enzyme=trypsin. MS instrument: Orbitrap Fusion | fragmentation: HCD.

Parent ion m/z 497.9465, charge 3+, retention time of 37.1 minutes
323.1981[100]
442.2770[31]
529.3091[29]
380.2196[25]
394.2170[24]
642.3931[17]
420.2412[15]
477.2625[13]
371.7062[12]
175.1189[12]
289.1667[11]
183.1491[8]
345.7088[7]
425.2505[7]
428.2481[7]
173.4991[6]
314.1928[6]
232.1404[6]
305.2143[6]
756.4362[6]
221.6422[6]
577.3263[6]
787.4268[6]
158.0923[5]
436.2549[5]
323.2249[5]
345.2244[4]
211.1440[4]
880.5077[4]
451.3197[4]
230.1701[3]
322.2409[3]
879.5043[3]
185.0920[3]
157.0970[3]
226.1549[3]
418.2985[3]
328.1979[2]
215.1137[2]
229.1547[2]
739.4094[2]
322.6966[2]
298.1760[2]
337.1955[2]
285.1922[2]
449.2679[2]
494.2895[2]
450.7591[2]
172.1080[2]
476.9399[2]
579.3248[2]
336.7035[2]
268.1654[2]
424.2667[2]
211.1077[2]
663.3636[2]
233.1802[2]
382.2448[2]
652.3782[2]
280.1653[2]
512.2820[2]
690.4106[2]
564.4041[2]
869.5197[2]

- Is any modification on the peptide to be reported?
  Yes - a TMTpro tag on the N-terminus and oxidation on M3.

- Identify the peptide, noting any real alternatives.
  (tmtpro)-NGM(ox)LNISPIGR - firm, 99%

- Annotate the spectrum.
  158.09: y(1)-NH3; 175.12: y(1); 215.11: y(2)-NH3; 221.64: y(4)(2+); 232.14: y(2); 268.17: int(PIG); 280.17: int(ISP-H2O); 298.18: int(ISP); 305.21: whole tag; 328.20: y(3)-NH3; 345.22: y(3); 424.27: y(4)-H2O; 425.25: y(4)-NH3; 428.25: int(LNIS); 442.28: y(4); 512.28: y(5)-NH3; 529.31: y(5); 642.39: y(6); 739.41: y(7)-NH3; 756.44: y(7); 869.52: y(8)

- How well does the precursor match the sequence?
  That is an error of -1.6 ppm, since the calculated m/z is 497.9473.

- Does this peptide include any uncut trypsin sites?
  None.